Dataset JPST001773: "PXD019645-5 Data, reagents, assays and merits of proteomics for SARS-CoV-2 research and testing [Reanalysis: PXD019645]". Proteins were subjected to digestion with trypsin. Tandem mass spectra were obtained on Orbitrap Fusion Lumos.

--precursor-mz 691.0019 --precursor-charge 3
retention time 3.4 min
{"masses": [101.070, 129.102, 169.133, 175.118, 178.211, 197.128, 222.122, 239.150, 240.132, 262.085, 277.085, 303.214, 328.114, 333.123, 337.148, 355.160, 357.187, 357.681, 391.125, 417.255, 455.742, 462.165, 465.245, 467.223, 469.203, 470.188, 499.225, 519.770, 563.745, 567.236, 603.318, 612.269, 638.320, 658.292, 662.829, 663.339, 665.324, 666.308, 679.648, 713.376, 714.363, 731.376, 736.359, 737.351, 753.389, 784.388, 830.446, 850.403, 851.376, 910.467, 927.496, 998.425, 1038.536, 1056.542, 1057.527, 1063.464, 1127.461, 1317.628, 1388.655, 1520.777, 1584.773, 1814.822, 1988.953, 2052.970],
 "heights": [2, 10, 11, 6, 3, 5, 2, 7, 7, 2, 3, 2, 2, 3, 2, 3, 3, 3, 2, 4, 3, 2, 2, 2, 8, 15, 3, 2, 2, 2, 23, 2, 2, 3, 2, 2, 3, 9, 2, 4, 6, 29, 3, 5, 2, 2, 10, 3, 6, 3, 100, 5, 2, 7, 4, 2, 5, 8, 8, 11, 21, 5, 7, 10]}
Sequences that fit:
1. QKDDPVANM(+15.99)EPVQGENKR 0.99
Modified residues: oxidation on M9
Calculated mass: 2069.9800 Da
Precursor error: +1.9 ppm
Bond coverage: 13 of 17
Precursor neutral mass: 2069.984 Da
Residues whose order the peaks leave open: Q1-K2, P5-V6, N8-M9, G14-E15
Assignments: 101.07 -> a1; 169.13 -> int. PV-28; 175.12 -> y1; 197.13 -> int. PV; 239.15 -> b2-18; 240.13 -> b2-17; 262.09 -> int. NM(+15.99); 277.09 -> int. M(+15.99)E; 303.21 -> y2; 328.11 -> int. DDP; 333.12 -> int. ANM(+15.99); 355.16 -> b3-17; 357.19 -> y6-18^2; 357.68 -> y6-17^2; 391.13 -> int. NM(+15.99)E; 417.26 -> y3; 455.74 -> y8-17^2; 462.17 -> int. ANM(+15.99)E; 469.20 -> b4-18; 470.19 -> b4-17; 499.23 -> b9-18^2; 519.77 -> y9-18^2; 563.75 -> b10-18^2; 567.24 -> b5-17; 603.32 -> y5; 612.27 -> b11-18^2; 665.32 -> b6-18; 666.31 -> b6-17; 731.38 -> y6; 736.36 -> b7-18; 830.45 -> y7; 850.40 -> y15^2; 910.47 -> y8-17; 927.50 -> y8; 998.43 -> b9-17; 1038.54 -> y9-18; 1056.54 -> y9; 1127.46 -> b10-17; 1317.63 -> y11; 1388.66 -> y12; 1520.78 -> y14-64; 1584.77 -> y14; 1814.82 -> y16